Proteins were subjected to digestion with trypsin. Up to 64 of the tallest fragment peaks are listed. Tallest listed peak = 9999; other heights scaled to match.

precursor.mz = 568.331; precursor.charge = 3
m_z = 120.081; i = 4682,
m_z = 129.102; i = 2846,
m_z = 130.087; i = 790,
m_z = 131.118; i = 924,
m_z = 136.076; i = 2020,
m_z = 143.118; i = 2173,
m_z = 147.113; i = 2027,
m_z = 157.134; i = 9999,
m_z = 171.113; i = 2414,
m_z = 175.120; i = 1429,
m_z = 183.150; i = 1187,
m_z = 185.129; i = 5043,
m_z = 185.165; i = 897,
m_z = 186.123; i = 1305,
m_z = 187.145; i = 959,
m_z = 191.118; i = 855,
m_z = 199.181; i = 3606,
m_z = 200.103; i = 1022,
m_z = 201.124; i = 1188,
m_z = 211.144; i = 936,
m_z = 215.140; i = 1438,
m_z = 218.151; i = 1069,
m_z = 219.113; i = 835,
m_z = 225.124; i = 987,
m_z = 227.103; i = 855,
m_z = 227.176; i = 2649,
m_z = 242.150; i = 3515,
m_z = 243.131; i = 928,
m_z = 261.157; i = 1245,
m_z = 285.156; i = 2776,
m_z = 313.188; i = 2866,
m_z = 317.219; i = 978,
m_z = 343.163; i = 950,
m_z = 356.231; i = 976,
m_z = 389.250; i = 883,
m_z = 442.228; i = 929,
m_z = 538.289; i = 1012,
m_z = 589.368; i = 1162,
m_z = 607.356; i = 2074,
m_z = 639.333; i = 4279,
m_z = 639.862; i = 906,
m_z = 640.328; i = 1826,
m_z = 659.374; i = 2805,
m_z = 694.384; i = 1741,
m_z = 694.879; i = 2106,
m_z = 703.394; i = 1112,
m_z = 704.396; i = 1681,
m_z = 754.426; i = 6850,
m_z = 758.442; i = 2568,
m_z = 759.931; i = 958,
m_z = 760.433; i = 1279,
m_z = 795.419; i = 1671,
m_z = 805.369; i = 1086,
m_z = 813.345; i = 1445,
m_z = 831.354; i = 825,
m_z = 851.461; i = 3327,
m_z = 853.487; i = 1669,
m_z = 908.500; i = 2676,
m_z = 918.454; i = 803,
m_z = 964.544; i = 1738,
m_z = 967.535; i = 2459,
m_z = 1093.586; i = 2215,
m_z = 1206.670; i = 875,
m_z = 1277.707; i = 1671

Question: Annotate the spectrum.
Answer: 147.113 [y1], 261.157 [y2], 389.250 [y3], 589.368 [y5], 704.396 [y6], 851.461 [y7], 964.544 [y8], 1093.586 [y9], 1206.670 [y10], 1277.707 [y11], 703.394 [y12^2+], 759.931 [y13^2+], 185.129 [b2], 129.102 [y1-18], 130.087 [y1-17], 538.289 [y9-18^2+], 694.384 [y12-18^2+], 694.879 [y12-17^2+], 157.134 [a2], 313.188 [int(IQA)], 356.231 [int(IKN)], 442.228 [int(QAIE)], 120.081 [Imm-F], 760.433 [y13^2+ isotope]

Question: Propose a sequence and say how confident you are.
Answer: AIIQAIEIFDSIKNK
Confidence: 0.99
Apparently also in the isolation window: LPDSEGMTLVNDIVAK, 3+, precursor 567.96. Ions: 211.144 [b2], 218.151 [y2], 317.219 [y3], 659.374 [y6], 758.442 [y7], 831.354 [b8]